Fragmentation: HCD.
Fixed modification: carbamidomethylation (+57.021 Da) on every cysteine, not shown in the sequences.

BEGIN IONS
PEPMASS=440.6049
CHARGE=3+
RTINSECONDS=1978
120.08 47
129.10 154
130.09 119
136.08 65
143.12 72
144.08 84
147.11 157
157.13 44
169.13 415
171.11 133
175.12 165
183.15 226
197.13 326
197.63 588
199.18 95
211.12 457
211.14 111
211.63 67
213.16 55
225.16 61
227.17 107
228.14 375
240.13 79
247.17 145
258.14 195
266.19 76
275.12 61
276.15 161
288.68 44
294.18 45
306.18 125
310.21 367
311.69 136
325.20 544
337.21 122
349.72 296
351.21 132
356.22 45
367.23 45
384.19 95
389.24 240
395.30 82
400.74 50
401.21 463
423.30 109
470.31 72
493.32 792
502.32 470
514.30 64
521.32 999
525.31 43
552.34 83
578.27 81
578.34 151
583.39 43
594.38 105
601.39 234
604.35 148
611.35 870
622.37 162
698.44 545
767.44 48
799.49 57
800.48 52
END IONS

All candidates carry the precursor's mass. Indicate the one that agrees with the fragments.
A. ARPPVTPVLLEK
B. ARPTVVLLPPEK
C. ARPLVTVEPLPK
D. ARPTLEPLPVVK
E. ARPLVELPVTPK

Candidate A: ARPPVTPVLLEK. Ion types: b and y; matched: 14 for A, 5 for B, 3 for C, 3 for D and 3 for E.

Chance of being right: 99%
What each peak is: y1-H2O+ 129.10 | y1-NH3+ 130.09 | y1+ 147.11 | int. PV-CO 169.13 | int. PV 197.13 | int. LL-CO 199.18 | b2-NH3+ 211.12 | b4++ 211.63 | int. VL 213.16 | int. LL 227.17 | b2+ 228.14 | y2-H2O+ 258.14 | y2+ 276.15 | int. PPV 294.18 | int. PVL 310.21 | b6++ 311.69 | b3+ 325.20 | y6++ 349.72 | b7-H2O++ 351.21 | int. LLE 356.22 | y3+ 389.24 | b8-H2O++ 400.74 | int. PVLL 423.30 | a5+ 493.32 | y4+ 502.32 | b5+ 521.32 | int. PVLLE 552.34 | b11-H2O++ 578.34 | y5+ 601.39 | b6-H2O+ 604.35 | b6+ 622.37 | y6+ 698.44 | y7+ 799.49 | b8-H2O+ 800.48